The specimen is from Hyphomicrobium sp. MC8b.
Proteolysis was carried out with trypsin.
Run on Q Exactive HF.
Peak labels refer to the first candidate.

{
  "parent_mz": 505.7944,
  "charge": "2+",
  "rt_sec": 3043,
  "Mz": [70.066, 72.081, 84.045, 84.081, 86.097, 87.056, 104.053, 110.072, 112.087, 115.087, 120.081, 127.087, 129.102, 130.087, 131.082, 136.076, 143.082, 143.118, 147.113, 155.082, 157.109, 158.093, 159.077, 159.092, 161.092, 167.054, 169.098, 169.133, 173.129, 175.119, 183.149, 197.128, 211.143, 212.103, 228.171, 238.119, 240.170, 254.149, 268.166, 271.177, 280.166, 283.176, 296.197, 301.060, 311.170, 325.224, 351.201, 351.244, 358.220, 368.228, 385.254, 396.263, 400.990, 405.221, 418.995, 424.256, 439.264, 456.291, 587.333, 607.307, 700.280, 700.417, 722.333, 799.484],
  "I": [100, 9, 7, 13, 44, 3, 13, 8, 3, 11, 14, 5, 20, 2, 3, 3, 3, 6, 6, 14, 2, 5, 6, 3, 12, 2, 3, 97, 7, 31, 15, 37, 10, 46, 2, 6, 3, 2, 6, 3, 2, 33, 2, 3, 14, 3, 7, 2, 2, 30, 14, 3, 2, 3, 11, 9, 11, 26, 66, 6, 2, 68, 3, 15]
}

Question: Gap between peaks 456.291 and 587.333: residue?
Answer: It works out to 131.042, which fits methionine (M) (residue mass 131.040).

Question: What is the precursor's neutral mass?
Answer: 1009.574 Da, obtained as 2 × (m/z − 1.00728).

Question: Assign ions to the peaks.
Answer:
  175.119 y1 +R
  385.254 y3 +PI
  456.291 y4 +A
  587.333 y5 +M
  700.417 y6 +I
  799.484 y7 +V
  212.103 b3 +GGP
  311.170 b4 +V
  424.256 b5 +I
  157.109 y1-H2O
  158.093 y1-NH3
  271.177 y2-NH3
  368.228 y3-NH3
  439.264 y4-NH3
  87.056 a2
  283.176 a4
  396.263 a5
  127.087 internal-GP-CO
  155.082 internal-GP
  169.098 internal-AP
  169.133 internal-PV-CO
  183.149 internal-PI-CO
  197.128 internal-PV
  211.143 internal-PI
  254.149 internal-GPV
  70.066 immonium P
  72.081 immonium V
  86.097 immonium L/I
  104.053 immonium M
  112.087 immonium R-NH3

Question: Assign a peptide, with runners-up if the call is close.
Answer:
1. GGPVIMAPIR: 99%

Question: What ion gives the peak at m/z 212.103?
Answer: What appears at m/z 212.103 is b3, namely the first 3 residues (GGP), charge 1+.

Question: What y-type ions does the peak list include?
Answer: y1, y3, y4, y5, y6 and y7.

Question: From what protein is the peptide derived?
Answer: DUF1134 domain-containing protein (SAMN04488557_1082, A0A1I7N2G4, Hyphomicrobium facile), residues 366 to 375 (shared; other genes: 1).